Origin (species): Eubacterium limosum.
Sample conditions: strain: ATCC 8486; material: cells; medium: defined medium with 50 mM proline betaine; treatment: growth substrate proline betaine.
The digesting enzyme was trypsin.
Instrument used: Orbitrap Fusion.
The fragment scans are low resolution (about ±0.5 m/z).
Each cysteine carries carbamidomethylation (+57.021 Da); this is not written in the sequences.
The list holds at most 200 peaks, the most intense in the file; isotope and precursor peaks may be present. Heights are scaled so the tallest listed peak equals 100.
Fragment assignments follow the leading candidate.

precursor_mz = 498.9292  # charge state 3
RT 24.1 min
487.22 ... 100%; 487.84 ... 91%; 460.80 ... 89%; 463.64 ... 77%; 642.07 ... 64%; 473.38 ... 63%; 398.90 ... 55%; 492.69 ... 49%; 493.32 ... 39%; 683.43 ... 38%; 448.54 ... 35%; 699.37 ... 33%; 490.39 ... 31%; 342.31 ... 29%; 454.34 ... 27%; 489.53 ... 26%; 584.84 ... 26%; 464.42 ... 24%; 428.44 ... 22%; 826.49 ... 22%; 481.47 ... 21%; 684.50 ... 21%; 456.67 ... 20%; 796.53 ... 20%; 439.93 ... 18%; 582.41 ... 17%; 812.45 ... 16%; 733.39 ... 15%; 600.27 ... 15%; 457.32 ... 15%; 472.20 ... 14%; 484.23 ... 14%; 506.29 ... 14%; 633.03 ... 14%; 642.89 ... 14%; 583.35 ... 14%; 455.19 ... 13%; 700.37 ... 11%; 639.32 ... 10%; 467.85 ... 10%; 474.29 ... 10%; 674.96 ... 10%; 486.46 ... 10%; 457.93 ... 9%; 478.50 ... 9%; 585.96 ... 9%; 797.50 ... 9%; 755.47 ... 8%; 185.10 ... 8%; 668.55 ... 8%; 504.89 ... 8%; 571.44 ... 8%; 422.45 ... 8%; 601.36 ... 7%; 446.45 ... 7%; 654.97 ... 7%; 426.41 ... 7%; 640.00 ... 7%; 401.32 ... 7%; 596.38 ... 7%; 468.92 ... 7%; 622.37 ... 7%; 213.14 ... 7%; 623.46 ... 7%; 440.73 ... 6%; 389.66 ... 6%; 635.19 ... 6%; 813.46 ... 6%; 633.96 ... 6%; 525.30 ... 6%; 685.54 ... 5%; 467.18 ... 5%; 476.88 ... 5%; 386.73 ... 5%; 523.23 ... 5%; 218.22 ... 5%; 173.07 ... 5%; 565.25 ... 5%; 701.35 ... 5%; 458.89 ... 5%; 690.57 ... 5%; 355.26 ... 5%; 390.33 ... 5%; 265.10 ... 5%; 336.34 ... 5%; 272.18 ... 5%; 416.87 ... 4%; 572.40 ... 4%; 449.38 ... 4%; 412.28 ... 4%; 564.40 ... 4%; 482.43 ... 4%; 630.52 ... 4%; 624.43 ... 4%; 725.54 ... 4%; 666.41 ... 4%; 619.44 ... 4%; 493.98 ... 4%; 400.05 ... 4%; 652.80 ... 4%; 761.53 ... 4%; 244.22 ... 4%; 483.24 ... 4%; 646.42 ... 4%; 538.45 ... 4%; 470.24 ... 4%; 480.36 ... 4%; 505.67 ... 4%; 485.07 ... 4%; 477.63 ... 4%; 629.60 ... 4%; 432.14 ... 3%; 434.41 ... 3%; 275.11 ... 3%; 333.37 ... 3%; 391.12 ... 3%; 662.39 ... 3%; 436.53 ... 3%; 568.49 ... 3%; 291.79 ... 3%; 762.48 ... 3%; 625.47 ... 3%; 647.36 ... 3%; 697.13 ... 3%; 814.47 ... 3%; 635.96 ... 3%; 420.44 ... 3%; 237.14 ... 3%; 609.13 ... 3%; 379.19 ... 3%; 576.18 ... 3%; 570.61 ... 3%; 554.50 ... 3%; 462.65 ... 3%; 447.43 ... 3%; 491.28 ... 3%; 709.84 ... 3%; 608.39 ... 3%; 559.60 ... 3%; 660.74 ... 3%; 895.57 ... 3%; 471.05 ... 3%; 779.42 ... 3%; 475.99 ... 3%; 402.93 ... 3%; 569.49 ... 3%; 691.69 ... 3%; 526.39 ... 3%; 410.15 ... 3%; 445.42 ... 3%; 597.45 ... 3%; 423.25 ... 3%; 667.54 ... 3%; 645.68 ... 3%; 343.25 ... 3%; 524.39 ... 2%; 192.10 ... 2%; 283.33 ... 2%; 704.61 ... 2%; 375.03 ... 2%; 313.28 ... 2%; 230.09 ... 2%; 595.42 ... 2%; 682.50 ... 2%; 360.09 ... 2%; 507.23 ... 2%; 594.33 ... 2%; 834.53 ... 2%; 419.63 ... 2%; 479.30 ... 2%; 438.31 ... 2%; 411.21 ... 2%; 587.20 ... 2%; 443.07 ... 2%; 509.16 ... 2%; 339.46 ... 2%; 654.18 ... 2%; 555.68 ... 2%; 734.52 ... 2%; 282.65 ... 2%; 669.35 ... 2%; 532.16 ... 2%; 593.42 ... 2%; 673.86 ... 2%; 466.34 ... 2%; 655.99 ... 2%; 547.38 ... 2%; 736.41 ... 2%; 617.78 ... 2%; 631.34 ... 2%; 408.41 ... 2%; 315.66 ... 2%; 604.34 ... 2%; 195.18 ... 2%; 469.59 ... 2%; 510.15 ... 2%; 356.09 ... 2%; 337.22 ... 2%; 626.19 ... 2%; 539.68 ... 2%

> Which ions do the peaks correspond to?
185.10 a2, 213.14 b2, 218.22 y2, 342.31 y6^2, 355.26 y3, 398.90 y7^2, 448.54 y8^2, 454.34 y4, 457.32 b8^2, 460.80 y12^3, 487.22 b4, 493.32 precursor-18^3, 582.41 y5, 584.84 y10^2, 600.27 b5, 601.36 b5 M+1, 633.03 y11-18^2, 639.32 b11^2, 642.07 y11^2, 674.96 b12^2, 683.43 y6, 684.50 y6 M+1, 699.37 b6, 700.37 b6 M+1, 796.53 y7, 797.50 y7 M+1, 812.45 b7, 813.46 b7 M+1

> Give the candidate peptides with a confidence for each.
DPNCLVLTQVHAK - high, 99%

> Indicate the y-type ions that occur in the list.
y2, y3, y4, y5, y6, y7, y8, y10, y11 and y12.

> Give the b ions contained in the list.
b2, b4, b5, b6, b7, b8, b11 and b12.

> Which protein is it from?
Nucleoside hydrolase (B2M23_17740, A0AAC9QX41), residues 285 to 297 (not unique: other genes encoding it, 1).